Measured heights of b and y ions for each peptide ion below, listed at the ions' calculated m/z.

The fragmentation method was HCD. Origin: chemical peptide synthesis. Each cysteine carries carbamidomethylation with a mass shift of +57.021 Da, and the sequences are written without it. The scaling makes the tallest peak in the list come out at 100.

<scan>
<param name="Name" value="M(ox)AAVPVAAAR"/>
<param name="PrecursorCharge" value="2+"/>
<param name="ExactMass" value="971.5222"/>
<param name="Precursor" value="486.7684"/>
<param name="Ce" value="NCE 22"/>
<mzs>175.119 219.080 246.156 290.117 292.679 317.193 342.214 388.230 389.185 486.238 584.352 656.344 683.420 727.381 754.457 825.494</mzs>
<intensities>1 30 1 26 4 1 1 1 35 1 100 1 22 1 21 3</intensities>
<annotation>"y1" "b2" "y2" "b3" "y6++" "y3" "y7++" "y4" "b4" "b5" "y6" "b7" "y7" "b8" "y8" "y9"</annotation>
</scan>

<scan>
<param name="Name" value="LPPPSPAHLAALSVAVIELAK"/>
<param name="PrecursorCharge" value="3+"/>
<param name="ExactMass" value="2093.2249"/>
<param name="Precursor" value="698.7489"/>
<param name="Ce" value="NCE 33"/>
<mzs>147.113 211.144 218.150 308.197 331.234 399.219 460.277 491.279 526.798 573.361 672.429 711.909 743.466 842.535 894.025 929.567 942.551 991.078 1113.688 1184.725 1297.809</mzs>
<intensities>6 41 4 6 7 14 7 4 11 8 9 4 21 7 12 26 100 4 10 14 4</intensities>
<annotation>"y1" "b2" "y2" "b3" "y3" "b8++" "y4" "b10++" "b11++" "y5" "y6" "b15++" "y7" "y8" "y18++" "y9" "y19++" "y20++" "y11" "y12" "y13"</annotation>
</scan>

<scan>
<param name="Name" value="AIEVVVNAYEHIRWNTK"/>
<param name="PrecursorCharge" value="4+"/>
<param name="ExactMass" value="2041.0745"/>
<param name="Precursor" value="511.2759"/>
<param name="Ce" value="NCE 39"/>
<mzs>147.113 185.128 248.160 314.171 362.203 409.238 413.239 477.767 512.308 542.288 548.283 623.820 659.339 704.384 716.360 765.894 815.428 817.468 954.527 1083.569 1246.633 1317.670 1431.713</mzs>
<intensities>44 100 29 67 13 5 36 42 10 26 19 60 48 53 78 42 19 43 59 51 22 8 8</intensities>
<annotation>"y1" "b2" "y2" "b3" "y3" "y6++" "b4" "y7++" "b5" "y8++" "y4" "y9++" "y10++" "y5" "y11++" "y12++" "y13++" "y6" "y7" "y8" "y9" "y10" "y11"</annotation>
</scan>

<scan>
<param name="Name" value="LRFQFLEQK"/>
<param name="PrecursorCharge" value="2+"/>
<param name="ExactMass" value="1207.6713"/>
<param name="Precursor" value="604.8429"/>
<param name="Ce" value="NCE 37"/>
<mzs>147.113 259.153 270.192 273.163 275.171 346.698 403.240 404.214 417.261 545.319 548.301 692.388 805.472 934.515 939.493 1062.573</mzs>
<intensities>44 4 15 5 16 6 2 5 8 39 1 72 50 100 4 20</intensities>
<annotation>"y1" "y4++" "b2" "b4++" "y2" "b5++" "b6++" "y3" "b3" "b4" "y8++" "b5" "b6" "b7" "y7" "b8"</annotation>
</scan>